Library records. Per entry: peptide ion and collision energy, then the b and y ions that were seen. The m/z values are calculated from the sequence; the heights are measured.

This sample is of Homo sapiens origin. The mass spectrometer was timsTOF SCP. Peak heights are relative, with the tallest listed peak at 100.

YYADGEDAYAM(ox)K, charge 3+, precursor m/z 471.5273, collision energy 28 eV
513.198,65.2 [b4+]
528.249,100.0 [y4+]
599.286,89.1 [y5+]
699.262,55.4 [b6+]
814.289,59.8 [b7+]

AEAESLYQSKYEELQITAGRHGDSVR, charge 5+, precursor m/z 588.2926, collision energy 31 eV
272.124,8.6 [b3+]
335.667,18.6 [y6++]
361.219,11.4 [y3+]
401.167,9.5 [b4+]
442.228,16.1 [y8++]
477.747,18.3 [y9++]
488.199,9.3 [b5+]
528.271,100.0 [y10++]
533.268,15.1 [y5+]
584.813,12.3 [y11++]
601.283,6.5 [b6+]
648.842,29.8 [y12++]
670.327,16.0 [y6+]
700.322,11.1 [b12++]
705.384,9.3 [y13++]
764.346,9.0 [b7+]
764.844,9.3 [b13++]
769.905,16.8 [y14++]
834.427,15.1 [y15++]
892.405,5.9 [b8+]
915.958,9.9 [y16++]
980.006,19.1 [y17++]

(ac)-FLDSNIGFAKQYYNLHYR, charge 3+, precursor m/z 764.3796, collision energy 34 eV
303.170,40.1 [b2+]
514.751,100.0 [y7++]
578.780,64.4 [y8++]
632.322,93.2 [b11++]
865.432,60.4 [y6+]
936.446,65.0 [b8+]
977.478,46.3 [b16++]

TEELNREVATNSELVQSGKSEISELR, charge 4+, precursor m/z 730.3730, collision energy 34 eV
231.098,84.9 [b2+]
360.140,42.5 [b3+]
417.246,41.9 [y3+]
436.709,60.9 [b7++]
473.224,50.8 [b4+]
481.269,87.2 [y8++]
486.243,31.3 [b8++]
504.278,31.8 [y4+]
521.762,35.2 [b9++]
553.296,100.0 [y10++]
572.286,44.7 [b10++]
587.267,27.9 [b5+]
617.325,48.0 [y11++]
617.362,15.1 [y5+]
629.307,73.7 [b11++]
666.859,77.1 [y12++]
672.823,48.0 [b12++]
723.402,36.3 [y13++]
746.404,38.5 [y6+]
787.923,34.6 [y14++]
831.439,62.0 [y15++]
833.436,50.3 [y7+]
872.411,50.3 [b7+]
888.460,54.7 [y16++]
938.984,40.8 [y17++]
971.479,24.6 [b8+]
974.503,44.1 [y18++]
1018.553,24.6 [y9+]
1024.037,34.6 [y19++]
1042.516,74.3 [b9+]
1043.524,16.2 [b19++]
1105.585,6.7 [y10+]
1233.643,36.9 [y11+]

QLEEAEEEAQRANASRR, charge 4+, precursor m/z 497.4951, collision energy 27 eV
337.688,66.3 [y6++]
371.193,79.1 [b3+]
415.739,73.8 [y7++]
418.252,70.4 [y3+]
479.768,92.4 [y8++]
515.287,72.7 [y9++]
571.272,5.2 [b5+]
579.808,72.7 [y10++]
603.332,50.6 [y5+]
644.329,85.4 [y11++]
657.302,100.0 [b11++]
708.851,65.7 [y12++]
744.369,46.5 [y13++]
749.842,56.4 [b13++]
808.890,36.6 [y14++]
873.412,81.4 [y15++]

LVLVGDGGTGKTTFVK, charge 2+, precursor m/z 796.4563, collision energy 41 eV
326.244,100.0 [b3+]
425.312,59.6 [b4+]
494.297,25.9 [y4+]
780.461,39.2 [y7+]
1098.615,29.5 [b12+]
1110.579,38.5 [y11+]
1167.600,25.9 [y12+]
1266.669,28.9 [y13+]